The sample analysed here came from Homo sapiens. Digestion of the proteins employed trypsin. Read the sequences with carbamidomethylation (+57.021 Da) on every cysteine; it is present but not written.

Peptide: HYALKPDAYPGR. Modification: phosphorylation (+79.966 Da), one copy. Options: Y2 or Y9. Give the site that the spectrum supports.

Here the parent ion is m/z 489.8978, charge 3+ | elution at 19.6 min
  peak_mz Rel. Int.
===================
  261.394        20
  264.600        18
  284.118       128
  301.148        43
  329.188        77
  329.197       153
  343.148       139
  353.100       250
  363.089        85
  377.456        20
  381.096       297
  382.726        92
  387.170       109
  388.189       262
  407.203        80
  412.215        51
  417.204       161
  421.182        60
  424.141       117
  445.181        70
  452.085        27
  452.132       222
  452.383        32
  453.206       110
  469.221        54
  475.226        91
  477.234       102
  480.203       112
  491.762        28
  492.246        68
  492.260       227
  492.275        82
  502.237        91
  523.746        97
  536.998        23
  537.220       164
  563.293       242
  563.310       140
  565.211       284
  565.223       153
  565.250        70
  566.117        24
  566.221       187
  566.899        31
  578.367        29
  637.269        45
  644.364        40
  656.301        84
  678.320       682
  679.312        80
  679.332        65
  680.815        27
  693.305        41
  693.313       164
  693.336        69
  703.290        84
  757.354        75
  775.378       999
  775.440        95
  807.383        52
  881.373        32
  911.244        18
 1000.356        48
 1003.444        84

Checked against b2 at 381.096, y6 at 678.320 and y7 at 775.378: Y2 fits, no fit for Y9. HY[Phospho]ALKPDAYPGR, with Y2 as the site.

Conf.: 99%
Peaks accounted for:
329.197: y3 +PGR
492.260: y4 +Y
563.293: y5 +A
678.320: y6 +D
775.378: y7 +P
388.189: y7^2
381.096: b2 +HY[Phospho]
452.132: b3 +A
565.223: b4 +L
693.313: b5 +K
453.206: b7^2 +PD
475.226: y4-17
757.354: y7-18
363.089: b2-18
387.170: b6-17^2
480.203: b8-17^2
353.100: a2
424.141: a3
537.220: a4